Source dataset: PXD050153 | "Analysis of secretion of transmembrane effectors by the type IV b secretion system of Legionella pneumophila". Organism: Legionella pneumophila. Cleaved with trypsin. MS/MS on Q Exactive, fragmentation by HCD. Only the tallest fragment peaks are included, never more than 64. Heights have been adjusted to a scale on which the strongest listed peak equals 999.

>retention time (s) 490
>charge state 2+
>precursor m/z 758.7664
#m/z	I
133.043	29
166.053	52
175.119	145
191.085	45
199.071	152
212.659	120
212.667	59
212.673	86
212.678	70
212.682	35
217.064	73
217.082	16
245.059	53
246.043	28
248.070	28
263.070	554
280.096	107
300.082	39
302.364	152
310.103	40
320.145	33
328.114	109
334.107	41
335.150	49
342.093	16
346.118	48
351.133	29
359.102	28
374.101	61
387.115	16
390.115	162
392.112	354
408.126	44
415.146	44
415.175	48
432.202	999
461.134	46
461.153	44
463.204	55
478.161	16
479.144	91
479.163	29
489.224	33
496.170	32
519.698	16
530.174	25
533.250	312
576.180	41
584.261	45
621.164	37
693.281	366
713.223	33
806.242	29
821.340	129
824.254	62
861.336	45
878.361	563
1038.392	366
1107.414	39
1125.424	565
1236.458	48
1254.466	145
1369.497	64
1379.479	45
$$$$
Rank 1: M(ox)DESC(cam)GQC(cam)TPC(cam)R
Conf.: very high, 99%
Mods: oxidation on M1, carbamidomethylation on C5, carbamidomethylation on C8 and carbamidomethylation on C11
Calculated monoisotopic mass: 1515.5211 Da
Precursor mass error: -1.9 ppm
Share of listed intensity explained: 77%
Backbone bonds with an ion: 11 of 11
Peptide ends: one end was not made by the enzyme
Ion assignments: imm C(cam) at 133.043, y1 at 175.119, b2-CH4SO at 199.071, ES internal at 217.082, b2-H2O at 245.059, SC(cam) internal at 248.070, b2 at 263.070, b3-CH4SO at 328.114, y2 at 335.150, C(cam)GQ internal at 346.118, b3-H2O at 374.101, b3 at 392.112, b4-CH4SO at 415.146, y3-NH3 at 415.175, y3 at 432.202, b4-H2O at 461.134, b4 at 479.144, y8++ at 519.698, y4 at 533.250, b5-H2O at 621.164, y5 at 693.281, b7-H2O at 806.242, y6 at 821.340, b7 at 824.254, y7-NH3 at 861.336, y7 at 878.361, y8 at 1038.392, y9-H2O at 1107.414, y9 at 1125.424, y10-H2O at 1236.458, y10 at 1254.466, y11 at 1369.497